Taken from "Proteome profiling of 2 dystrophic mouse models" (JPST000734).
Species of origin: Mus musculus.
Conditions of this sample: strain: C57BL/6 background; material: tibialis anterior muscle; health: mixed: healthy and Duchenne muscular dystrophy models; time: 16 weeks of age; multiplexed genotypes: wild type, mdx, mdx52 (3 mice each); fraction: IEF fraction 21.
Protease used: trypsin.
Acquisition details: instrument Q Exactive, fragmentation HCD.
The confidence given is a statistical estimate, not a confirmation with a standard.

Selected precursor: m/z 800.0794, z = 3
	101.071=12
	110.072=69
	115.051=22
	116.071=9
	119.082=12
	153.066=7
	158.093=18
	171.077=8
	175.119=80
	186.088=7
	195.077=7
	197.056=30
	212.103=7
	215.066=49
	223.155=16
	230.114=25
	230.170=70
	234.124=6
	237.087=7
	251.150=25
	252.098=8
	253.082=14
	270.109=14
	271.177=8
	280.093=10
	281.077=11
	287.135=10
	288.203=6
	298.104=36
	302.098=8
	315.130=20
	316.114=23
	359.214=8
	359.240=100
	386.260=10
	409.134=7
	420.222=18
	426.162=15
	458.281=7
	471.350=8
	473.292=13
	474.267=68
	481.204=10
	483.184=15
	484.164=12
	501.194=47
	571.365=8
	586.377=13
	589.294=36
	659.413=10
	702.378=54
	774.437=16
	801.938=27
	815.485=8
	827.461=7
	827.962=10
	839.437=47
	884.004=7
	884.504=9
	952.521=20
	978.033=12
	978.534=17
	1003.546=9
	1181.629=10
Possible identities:
1. [+229.1629]-NTQGMLK[+100.0160]DTQLHLDDALR | 85%
Modified residues: a TMT 6/10/11-plex tag on the N-terminus and succinylation on K7
Molecular formula: C98[13C]4H169N28[15N]O35S
Share of listed intensity explained: 55%
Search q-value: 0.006
Order not fixed by the main ion series: N1-D8, T9-Q10
Peak assignments:
	101.071=12 [Imm-Q]
	110.072=69 [Imm-H]
	115.051=22 [?]
	116.071=9 [?]
	119.082=12 [?]
	153.066=7 [?]
	158.093=18 [y1-NH3]
	171.077=8 [?]
	175.119=80 [y1]
	186.088=7 [int QG]
	195.077=7 [?]
	197.056=30 [?]
	212.103=7 [int TQ-H2O]
	215.066=49 [?]
	223.155=16 [int LH-CO]
	230.114=25 [int TQ]
	230.170=70 [tag ion]
	234.124=6 [?]
	237.087=7 [?]
	251.150=25 [int LH]
	252.098=8 [?]
	253.082=14 [?]
	270.109=14 [?]
	271.177=8 [y2-NH3]
	280.093=10 [?]
	281.077=11 [?]
	287.135=10 [int TQG]
	288.203=6 [y2]
	298.104=36 [?]
	302.098=8 [int DDA]
	315.130=20 [?]
	316.114=23 [?]
	359.214=8 [?]
	359.240=100 [y3]
	386.260=10 [?]
	409.134=7 [?]
	420.222=18 [y7^2]
	426.162=15 [?]
	458.281=7 [?]
	471.350=8 [?]
	473.292=13 [?]
	474.267=68 [y4]
	481.204=10 [int HLDD]
	483.184=15 [?]
	484.164=12 [?]
	501.194=47 [?]
	571.365=8 [?]
	586.377=13 [?]
	589.294=36 [y5]
	659.413=10 [?]
	702.378=54 [y6]
	774.437=16 [?]
	801.938=27 [?]
	815.485=8 [?]
	827.461=7 [?]
	827.962=10 [?]
	839.437=47 [y7]
	884.004=7 [?]
	884.504=9 [?]
	952.521=20 [y8]
	978.033=12 [?]
	978.534=17 [?]
	1003.546=9 [?]
	1181.629=10 [y10]